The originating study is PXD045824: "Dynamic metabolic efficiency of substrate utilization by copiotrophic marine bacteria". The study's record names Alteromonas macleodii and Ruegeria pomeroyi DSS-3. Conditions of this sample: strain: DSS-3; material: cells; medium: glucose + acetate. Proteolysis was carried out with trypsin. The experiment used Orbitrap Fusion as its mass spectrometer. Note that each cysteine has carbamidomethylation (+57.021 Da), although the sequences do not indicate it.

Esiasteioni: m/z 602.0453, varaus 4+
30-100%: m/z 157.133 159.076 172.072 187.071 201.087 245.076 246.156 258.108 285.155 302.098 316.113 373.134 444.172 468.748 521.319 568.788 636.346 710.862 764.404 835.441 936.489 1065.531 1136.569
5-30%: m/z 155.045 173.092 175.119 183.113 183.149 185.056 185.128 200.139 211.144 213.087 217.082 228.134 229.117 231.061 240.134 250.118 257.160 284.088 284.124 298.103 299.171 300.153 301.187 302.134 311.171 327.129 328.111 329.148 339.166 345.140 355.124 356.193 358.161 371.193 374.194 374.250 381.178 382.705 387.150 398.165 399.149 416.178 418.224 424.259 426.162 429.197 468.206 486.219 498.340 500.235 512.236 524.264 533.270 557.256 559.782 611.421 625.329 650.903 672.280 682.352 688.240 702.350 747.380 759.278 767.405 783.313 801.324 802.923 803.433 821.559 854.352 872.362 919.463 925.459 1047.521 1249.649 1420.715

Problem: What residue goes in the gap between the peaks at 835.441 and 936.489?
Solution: The match is threonine (T): gap 101.048, residue mass 101.048.

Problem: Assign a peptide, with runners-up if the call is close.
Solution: ADDAAIDEALGNLAETAQDFKAR, probability 0.99

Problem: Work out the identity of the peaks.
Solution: 175.12 -> y1, 246.16 -> y2, 374.25 -> y3, 521.32 -> y4, 636.35 -> y5, 764.40 -> y6, 382.71 -> y6^2+, 835.44 -> y7, 418.22 -> y7^2+, 936.49 -> y8, 468.75 -> y8^2+, 1065.53 -> y9, 533.27 -> y9^2+, 1136.57 -> y10, 568.79 -> y10^2+, 1249.65 -> y11, 625.33 -> y11^2+, 682.35 -> y12^2+, 1420.72 -> y13, 710.86 -> y13^2+, 767.41 -> y14^2+, 802.92 -> y15^2+, 187.07 -> b2, 302.10 -> b3, 373.13 -> b4, 444.17 -> b5, 557.26 -> b6, 672.28 -> b7, 801.32 -> b8, 872.36 -> b9, 747.38 -> y6-17, 374.19 -> y6-17^2+, 919.46 -> y8-17, 1047.52 -> y9-18, 524.26 -> y9-18^2+, 559.78 -> y10-18^2+, 702.35 -> y13-17^2+, 284.09 -> b3-18, 355.12 -> b4-18, 426.16 -> b5-18, 783.31 -> b8-18, 854.35 -> b9-18, 159.08 -> a2, 345.14 -> a4, 416.18 -> a5, 157.13 -> internal AI-28, 172.07 -> internal GN, 173.09 -> internal TA, 185.13 -> internal AI, 200.14 -> internal KA, 201.09 -> internal EA, 217.08 -> internal DE-28, 228.13 -> internal NL, 229.12 -> internal ID, 231.06 -> internal DD, 245.08 -> internal DE, 258.11 -> internal DAA, 284.12 -> internal AET-18, 285.16 -> internal LGN, 298.10 -> internal DEA-18, 299.17 -> internal NLA, 300.15 -> internal AID, 302.13 -> internal AET, 316.11 -> internal DEA, 356.19 -> internal ALGN, 358.16 -> internal IDE, 371.19 -> internal DAAI, 429.20 -> internal AIDE

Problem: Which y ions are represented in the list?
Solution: y1, y2, y3, y4, y5, y6, y7, y8, y9, y10, y11, y12, y13, y14 and y15.

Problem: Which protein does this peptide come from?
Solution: Trigger factor (tig, Q5LR43, Ruegeria pomeroyi), residues 134 to 156.

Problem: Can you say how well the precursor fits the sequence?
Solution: The mass error is +0.6 ppm, as the calculated m/z is 602.0449.

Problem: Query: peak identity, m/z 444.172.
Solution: The peak at m/z 444.172 is b5: the first 5 residues (ADDAA), charge 1+.